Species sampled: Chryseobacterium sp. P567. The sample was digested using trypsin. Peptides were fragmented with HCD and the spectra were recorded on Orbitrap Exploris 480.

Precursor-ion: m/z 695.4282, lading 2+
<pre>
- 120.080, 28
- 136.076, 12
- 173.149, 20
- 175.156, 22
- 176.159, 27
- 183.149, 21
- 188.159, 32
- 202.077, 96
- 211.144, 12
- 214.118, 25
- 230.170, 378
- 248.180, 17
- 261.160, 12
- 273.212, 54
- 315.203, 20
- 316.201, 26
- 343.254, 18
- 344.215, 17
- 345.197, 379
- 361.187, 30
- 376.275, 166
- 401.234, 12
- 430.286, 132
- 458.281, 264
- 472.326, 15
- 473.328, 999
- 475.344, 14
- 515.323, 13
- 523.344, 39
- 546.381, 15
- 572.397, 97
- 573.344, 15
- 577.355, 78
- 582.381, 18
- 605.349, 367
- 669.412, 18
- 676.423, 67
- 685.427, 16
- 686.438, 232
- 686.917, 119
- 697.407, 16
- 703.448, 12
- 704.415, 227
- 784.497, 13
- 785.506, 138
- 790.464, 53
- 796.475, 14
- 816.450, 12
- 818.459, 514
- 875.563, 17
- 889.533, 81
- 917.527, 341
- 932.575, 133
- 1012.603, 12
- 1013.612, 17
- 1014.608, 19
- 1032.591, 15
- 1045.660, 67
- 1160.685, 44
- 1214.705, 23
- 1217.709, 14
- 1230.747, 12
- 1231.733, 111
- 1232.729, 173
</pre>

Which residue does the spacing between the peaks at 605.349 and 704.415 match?
The spacing comes out at 99.066. That corresponds to valine (V), residue mass 99.068.

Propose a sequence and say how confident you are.
[TMT6plex]-DIFVNVPK[TMT6plex]
P(correct): 0.99

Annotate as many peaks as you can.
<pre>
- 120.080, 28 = F immonium
- 136.076, 12 = none
- 173.149, 20 = none
- 175.156, 22 = none
- 176.159, 27 = none
- 183.149, 21 = none
- 188.159, 32 = none
- 202.077, 96 = none
- 211.144, 12 = none
- 214.118, 25 = int(VN)
- 230.170, 378 = intact tag
- 248.180, 17 = none
- 261.160, 12 = int(IF)
- 273.212, 54 = none
- 315.203, 20 = none
- 316.201, 26 = none
- 343.254, 18 = none
- 344.215, 17 = none
- 345.197, 379 = b1
- 361.187, 30 = int(FVN)
- 376.275, 166 = y1
- 401.234, 12 = none
- 430.286, 132 = a2
- 458.281, 264 = b2
- 472.326, 15 = none
- 473.328, 999 = y2
- 475.344, 14 = none
- 515.323, 13 = none
- 523.344, 39 = none
- 546.381, 15 = none
- 572.397, 97 = y3
- 573.344, 15 = none
- 577.355, 78 = a3
- 582.381, 18 = none
- 605.349, 367 = b3
- 669.412, 18 = y4-NH3
- 676.423, 67 = a4
- 685.427, 16 = none
- 686.438, 232 = y4
- 686.917, 119 = parent-NH3^2+
- 697.407, 16 = none
- 703.448, 12 = none
- 704.415, 227 = b4
- 784.497, 13 = none
- 785.506, 138 = y5
- 790.464, 53 = a5
- 796.475, 14 = none
- 816.450, 12 = none
- 818.459, 514 = b5
- 875.563, 17 = none
- 889.533, 81 = a6
- 917.527, 341 = b6
- 932.575, 133 = y6
- 1012.603, 12 = none
- 1013.612, 17 = none
- 1014.608, 19 = none
- 1032.591, 15 = none
- 1045.660, 67 = y7
- 1160.685, 44 = none
- 1214.705, 23 = none
- 1217.709, 14 = none
- 1230.747, 12 = none
- 1231.733, 111 = none
- 1232.729, 173 = none
</pre>